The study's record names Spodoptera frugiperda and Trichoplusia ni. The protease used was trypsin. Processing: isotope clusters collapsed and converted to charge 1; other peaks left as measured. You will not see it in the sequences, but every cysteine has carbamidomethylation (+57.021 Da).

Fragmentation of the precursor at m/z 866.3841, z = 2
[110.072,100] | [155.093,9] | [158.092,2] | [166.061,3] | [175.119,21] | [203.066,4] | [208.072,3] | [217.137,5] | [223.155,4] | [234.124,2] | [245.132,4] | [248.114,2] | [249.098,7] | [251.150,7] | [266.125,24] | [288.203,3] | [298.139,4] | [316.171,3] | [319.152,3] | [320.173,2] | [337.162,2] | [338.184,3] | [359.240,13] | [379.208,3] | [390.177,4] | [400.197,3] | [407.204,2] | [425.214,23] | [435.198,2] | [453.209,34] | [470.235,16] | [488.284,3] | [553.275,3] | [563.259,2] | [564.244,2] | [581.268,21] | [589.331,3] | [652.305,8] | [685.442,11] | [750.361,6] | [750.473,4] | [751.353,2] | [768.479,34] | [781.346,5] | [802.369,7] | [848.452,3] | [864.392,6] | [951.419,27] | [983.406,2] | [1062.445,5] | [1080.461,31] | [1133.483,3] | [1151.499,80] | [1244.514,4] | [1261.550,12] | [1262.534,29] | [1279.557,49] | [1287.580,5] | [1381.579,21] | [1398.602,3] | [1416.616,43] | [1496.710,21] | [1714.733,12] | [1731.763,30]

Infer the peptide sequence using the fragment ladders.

The precursor appears at m/z 866.3841 with charge 2+; its neutral mass is 1730.754 Da.

Start at 19.018 (water plus a proton) and follow the y series from the C-terminus:
y1 175.119: +156.101 = R
y2 288.203: +113.084 = L/I
y3 359.240: +71.037 = A
y4 488.284: +129.044 = E
y5 589.331: +101.047 = T
y7 864.392: +275.061 = a gap that may be C(+57.02) + D (this step gives no order)
y8 951.419: +87.027 = S
y9 1080.461: +129.042 = E
y10 1151.499: +71.038 = A
y11 1279.557: +128.058 = Q
y12 1416.616: +137.059 = H
Subtracting the last y ion from MH+: 315.14 = a gap that this step does not resolve

The b ions, taken from the N-terminus, build up from a proton (1.007):
b2 203.066: +202.059 = a gap that may be A + M, or D + S (this step gives no order)
b4 453.209: +250.143 = a gap that may be H + L/I (this step gives no order)
b5 581.268: +128.059 = Q
b6 652.305: +71.037 = A
b7 781.346: +129.041 = E
b9 983.406: +202.060 = a gap that may be A + M, or D + S (this step gives no order)

The complement of y 1416.616 lies 113.09 from b 203.066: L/I
The complement of y 864.392 lies 115.03 from b 983.406: D
The complement of y 589.331 lies 160.03 from b 983.406: C(+57.02)

Reading, N- to C-terminus: [202.059 Da]LHQAESDCTEALR (unresolved stretches are given as masses). Mass does not tell L from I, so L stands for either.

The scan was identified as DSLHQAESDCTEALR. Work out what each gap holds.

- DS: calculated 202.059, observed 202.059
Calculated mass 1730.753 Da; observed 1730.754 Da.

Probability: 99%
Annotation: 110.072 -> imm(H); 158.092 -> y(1)-NH3; 175.119 -> y(1); 203.066 -> b(2); 223.155 -> internal LH-CO; 251.150 -> internal LH; 266.125 -> internal HQ; 288.203 -> y(2); 298.139 -> b(3)-H2O; 320.173 -> internal SLH-H2O; 337.162 -> internal HQA; 338.184 -> internal SLH; 359.240 -> y(3); 379.208 -> internal LHQ; 425.214 -> a(4); 435.198 -> b(4)-H2O; 453.209 -> b(4); 488.284 -> y(4); 553.275 -> a(5); 563.259 -> b(5)-H2O; 564.244 -> b(5)-NH3; 581.268 -> b(5); 589.331 -> y(5); 652.305 -> b(6); 781.346 -> b(7); 864.392 -> y(7); 951.419 -> y(8); 983.406 -> b(9); 1062.445 -> y(9)-H2O; 1080.461 -> y(9); 1133.483 -> y(10)-H2O; 1151.499 -> y(10); 1261.550 -> y(11)-H2O; 1262.534 -> y(11)-NH3; 1279.557 -> y(11); 1398.602 -> y(12)-H2O; 1416.616 -> y(12); 1731.763 -> parent